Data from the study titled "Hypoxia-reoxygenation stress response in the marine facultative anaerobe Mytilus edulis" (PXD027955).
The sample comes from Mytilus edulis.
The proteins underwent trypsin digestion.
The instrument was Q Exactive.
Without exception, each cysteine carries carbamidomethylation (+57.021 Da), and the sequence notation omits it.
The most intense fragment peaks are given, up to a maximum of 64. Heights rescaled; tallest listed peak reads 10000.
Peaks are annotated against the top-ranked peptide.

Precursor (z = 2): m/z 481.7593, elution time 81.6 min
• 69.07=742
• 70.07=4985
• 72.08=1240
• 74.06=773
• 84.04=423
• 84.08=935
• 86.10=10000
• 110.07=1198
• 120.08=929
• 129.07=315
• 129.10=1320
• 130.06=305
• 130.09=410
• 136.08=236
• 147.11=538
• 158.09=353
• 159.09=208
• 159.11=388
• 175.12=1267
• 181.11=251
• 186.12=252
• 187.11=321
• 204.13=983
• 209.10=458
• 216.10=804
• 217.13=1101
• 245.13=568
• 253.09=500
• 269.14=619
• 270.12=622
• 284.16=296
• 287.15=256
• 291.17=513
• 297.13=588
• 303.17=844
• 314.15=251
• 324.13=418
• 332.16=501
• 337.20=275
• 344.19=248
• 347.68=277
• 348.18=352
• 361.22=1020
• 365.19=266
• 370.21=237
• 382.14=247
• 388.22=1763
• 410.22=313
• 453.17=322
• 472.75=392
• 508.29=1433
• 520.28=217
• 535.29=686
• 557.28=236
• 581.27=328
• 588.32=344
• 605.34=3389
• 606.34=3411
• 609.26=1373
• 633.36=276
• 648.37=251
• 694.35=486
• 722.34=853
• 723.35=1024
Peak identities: 147.11 y1, 204.13 y2, 291.17 y3, 388.22 y4, 535.29 y5, 648.37 y6, 129.10 y1-H2O, 130.09 y1-NH3, 186.12 y2-H2O, 187.11 y2-NH3, 370.21 y4-H2O, 297.13 b2-H2O, 410.22 b3-H2O, 287.15 a2, 472.75 prec-H2O 2+, 217.13 internal FP-CO, 245.13 internal FP, 314.15 internal FPS-H2O, 332.16 internal FPS, 70.07 P immonium, 84.04 Q-NH3 immonium, 84.08 K-NH3 immonium, 86.10 L/I immonium, 120.08 F immonium, 159.09 W immonium
Rank 1: QWIFPSGK
Confidence in the match: 99%
Calculated monoisotopic mass: 961.5022 Da | Intensity explained: 51% | Measured neutral mass: 961.504 Da | Residues the ladder does not order: Q1-W2